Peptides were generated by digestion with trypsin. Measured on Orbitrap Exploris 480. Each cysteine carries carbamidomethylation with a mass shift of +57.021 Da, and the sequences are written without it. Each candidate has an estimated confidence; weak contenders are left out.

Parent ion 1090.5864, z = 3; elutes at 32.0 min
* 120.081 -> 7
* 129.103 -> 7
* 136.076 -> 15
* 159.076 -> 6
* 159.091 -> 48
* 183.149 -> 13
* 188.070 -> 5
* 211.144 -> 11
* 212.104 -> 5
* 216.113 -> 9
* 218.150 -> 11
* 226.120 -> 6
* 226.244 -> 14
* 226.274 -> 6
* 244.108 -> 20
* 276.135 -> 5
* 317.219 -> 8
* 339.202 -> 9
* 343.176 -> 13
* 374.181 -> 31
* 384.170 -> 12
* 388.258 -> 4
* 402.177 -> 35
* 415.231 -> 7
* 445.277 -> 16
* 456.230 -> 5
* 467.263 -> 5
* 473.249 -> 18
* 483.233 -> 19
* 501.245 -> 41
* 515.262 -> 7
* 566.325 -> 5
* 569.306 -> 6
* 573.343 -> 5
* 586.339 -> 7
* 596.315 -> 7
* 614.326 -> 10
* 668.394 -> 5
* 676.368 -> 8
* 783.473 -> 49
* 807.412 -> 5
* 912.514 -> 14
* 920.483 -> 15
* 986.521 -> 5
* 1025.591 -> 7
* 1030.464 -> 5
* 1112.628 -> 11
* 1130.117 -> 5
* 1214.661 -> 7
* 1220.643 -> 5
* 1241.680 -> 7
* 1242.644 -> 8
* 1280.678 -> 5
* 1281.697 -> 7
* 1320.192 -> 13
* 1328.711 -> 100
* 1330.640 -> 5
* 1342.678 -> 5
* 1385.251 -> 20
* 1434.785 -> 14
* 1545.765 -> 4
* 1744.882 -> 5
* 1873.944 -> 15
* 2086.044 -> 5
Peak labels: [(1328.711, "y24 2+"), (783.473, "y8"), (159.091, "imm W"), (501.245, "b5"), (402.177, "b4"), (374.181, "a4"), (1385.251, "y25 2+"), (244.108, "int GW"), (483.233, "b5-H2O"), (473.249, "a5"), (445.277, "y5"), (136.076, "imm Y"), (1873.944, "y17-H2O"), (912.514, "y9"), (1434.785, "y26 2+"), (343.176, "int GWV"), (183.149, "int IP-CO"), (1320.192, "y24-NH3 2+"), (384.170, "b4-H2O"), (1112.628, "y11"), (218.150, "y2"), (211.144, "int IP"), (614.326, "b6"), (216.113, "int GW-CO"), (339.202, "int PLQ"), (317.219, "y3"), (1214.661, "y22 2+"), (1281.697, "b12"), (129.103, "y1-H2O"), (596.315, "b6-H2O"), (1025.591, "y10"), (1241.680, "y12"), (159.076, "b2"), (566.325, "int PLQGAV"), (668.394, "int PMGILR"), (467.263, "int PLQGA"), (388.258, "y4")]
Sequence: SAGWVIPMGILRPYLSWTESLEPLQGAVAK [confident, 99%]
Formula: C152H237N37O41S
Monoisotopic mass: 3268.7318 Da
Observed mass: 3268.737 Da